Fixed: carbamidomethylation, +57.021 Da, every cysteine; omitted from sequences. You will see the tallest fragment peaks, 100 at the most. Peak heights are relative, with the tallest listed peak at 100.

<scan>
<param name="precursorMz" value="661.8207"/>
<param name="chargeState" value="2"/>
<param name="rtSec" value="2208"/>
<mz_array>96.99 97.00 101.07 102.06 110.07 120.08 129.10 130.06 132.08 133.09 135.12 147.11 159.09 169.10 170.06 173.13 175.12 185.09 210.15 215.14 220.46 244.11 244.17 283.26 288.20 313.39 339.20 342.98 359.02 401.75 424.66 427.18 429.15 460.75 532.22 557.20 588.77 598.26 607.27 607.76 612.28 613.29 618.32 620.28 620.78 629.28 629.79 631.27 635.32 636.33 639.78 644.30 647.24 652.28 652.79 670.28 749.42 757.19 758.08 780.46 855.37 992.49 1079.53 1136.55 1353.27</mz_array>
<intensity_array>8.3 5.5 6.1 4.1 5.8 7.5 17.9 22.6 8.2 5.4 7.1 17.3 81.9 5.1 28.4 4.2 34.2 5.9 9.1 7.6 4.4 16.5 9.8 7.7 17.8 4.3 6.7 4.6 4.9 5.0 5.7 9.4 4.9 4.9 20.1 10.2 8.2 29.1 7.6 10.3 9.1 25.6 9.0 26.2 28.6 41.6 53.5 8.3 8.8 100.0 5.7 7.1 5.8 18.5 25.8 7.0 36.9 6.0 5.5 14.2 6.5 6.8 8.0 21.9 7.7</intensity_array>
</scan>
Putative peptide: WGSNELPAEEGK[Label:13C(6)]
Assignment confidence: high, 99%
Chemical formula: C51[13C]6H85N15O21 | Protein match: Sarcoplasmic/endoplasmic reticulum calcium ATPase 2 (Atp2a2, O55143) | Measured neutral mass: 1321.627 Da | Order taken from the database: N4-E5, P7-E9, G11-K12
Matched peaks: 102.06 [imm. E]; 135.12 [y1-H2O+]; 159.09 [imm. W]; 210.15 [y2+]; 244.11 [b2+]; 339.20 [y3+]; 427.18 [int PAEE]; 557.20 [b5-NH3+]; 618.32 [y6-H2O+]; 636.33 [y6+]; 670.28 [b6-NH3+]; 749.42 [y7+]; 992.49 [y9+]; 1079.53 [y10+]; 1136.55 [y11+]

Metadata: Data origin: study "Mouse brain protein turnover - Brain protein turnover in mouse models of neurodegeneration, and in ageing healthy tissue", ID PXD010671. Species of origin: Mus musculus. Conditions of this sample: medium: heavy lysine (13C6-lysine) diet. Digestion: trypsin. Spectra from Q Exactive, fragmentation method HCD.